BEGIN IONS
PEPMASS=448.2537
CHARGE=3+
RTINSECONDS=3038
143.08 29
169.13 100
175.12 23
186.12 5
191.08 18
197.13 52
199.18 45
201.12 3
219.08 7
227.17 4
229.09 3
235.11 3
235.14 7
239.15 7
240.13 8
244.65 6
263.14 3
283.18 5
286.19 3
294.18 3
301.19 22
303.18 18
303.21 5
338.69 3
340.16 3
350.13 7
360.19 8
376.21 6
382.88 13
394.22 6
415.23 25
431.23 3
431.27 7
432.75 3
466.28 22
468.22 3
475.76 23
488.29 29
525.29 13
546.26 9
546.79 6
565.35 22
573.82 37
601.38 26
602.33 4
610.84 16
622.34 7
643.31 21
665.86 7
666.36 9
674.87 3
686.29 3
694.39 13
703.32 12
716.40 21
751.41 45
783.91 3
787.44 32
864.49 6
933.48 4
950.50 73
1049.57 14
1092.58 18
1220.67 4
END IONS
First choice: VPPVYADLGKGAR (confidence 0.99)
Modifications: none; Formula: C61H99N17O17; Calculated mass: 1341.7405 Da; Precursor error: -0.9 ppm; Matched intensity: 64%; Source protein: Voltage-dependent anion-selective channel protein (P82945)
Peak identities:
- y1, 175.12
- y3, 303.18
- y4, 431.27
- y5, 488.29
- y5(2+), 244.65
- y6, 601.38
- y6(2+), 301.19
- y7, 716.40
- y8, 787.44
- y8(2+), 394.22
- y9, 950.50
- y9(2+), 475.76
- y10, 1049.57
- y10(2+), 525.29
- y11(2+), 573.82
- y11(3+), 382.88
- y12(2+), 622.34
- y12(3+), 415.23
- b2, 197.13
- b3, 294.18
- y9-NH3, 933.48
- a2, 169.13
- GK internal, 186.12
- YA internal, 235.11
- VY-CO internal, 235.14
- VY internal, 263.14
- YAD internal, 350.13
- PVY internal, 360.19
- PVYA internal, 431.23
- PVYAD internal, 546.26
- PPVYAD internal, 643.31

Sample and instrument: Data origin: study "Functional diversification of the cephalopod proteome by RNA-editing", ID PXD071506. The study covers Homo sapiens and Doryteuthis pealeii. The protein sample was treated with trypsin for digestion. The mass spectrometer used was Orbitrap Exploris 480, with HCD as the fragmentation method.